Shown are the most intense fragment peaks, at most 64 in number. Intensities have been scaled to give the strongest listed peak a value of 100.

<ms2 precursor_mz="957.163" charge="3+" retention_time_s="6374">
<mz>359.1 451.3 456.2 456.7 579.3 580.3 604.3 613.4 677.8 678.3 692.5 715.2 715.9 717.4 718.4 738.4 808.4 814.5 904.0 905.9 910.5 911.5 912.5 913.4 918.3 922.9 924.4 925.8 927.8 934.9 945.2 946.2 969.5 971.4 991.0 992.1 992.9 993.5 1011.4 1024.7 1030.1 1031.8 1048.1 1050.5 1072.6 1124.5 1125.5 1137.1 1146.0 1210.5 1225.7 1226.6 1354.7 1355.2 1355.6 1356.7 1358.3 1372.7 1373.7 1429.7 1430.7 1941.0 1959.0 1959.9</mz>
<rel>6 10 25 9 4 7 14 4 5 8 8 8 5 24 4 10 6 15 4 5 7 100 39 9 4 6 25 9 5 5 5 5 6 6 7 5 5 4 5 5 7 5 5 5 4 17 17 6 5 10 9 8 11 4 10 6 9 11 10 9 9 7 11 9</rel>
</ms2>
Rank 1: [TMTpro]-GNFDWSLTFGWETLPPHEK[TMTpro] (99%)
Formula: C123[13C]14H195N27[15N]4O36 | Theoretical neutral mass: 2868.4732 Da | Matched intensity: 68% | Precursor neutral mass: 2868.467 Da
Assignments: y3^2 (359.1); y1 (451.3); y5^2 (456.2); y2 (580.3); b9-H2O^2 (677.8); b10^2 (715.2); y3 (717.4); y3 M+1 (718.4); b4 (738.4); b11^2 (808.4); y4 (814.5); y5 (911.5); y5 M+1 (912.5); b5 (924.4); b6-H2O (993.5); b6 (1011.4); y6 (1024.7); b7 (1124.5); y7 (1125.5); b17^2 (1146.0); b18^2 (1210.5); b8 (1225.7); b8 M+1 (1226.6); b9-H2O (1354.7); b9 (1372.7); b9 M+1 (1373.7); b10 (1429.7); b10 M+1 (1430.7); b14-H2O (1941.0); b14 (1959.0); b14 M+1 (1959.9)

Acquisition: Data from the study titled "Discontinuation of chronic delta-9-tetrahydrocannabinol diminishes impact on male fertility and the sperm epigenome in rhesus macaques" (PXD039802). The sample was obtained from Macaca mulatta. The sample: run type: fraction series; material: seminal fluid; mixed conditions: pre-THC, moderate THC, heavy THC and post-discontinuation samples plus pooled reference. The digesting enzyme was trypsin. What were the spectra measured on? Orbitrap Fusion. MS2 resolution: low (0.5 m/z tolerance).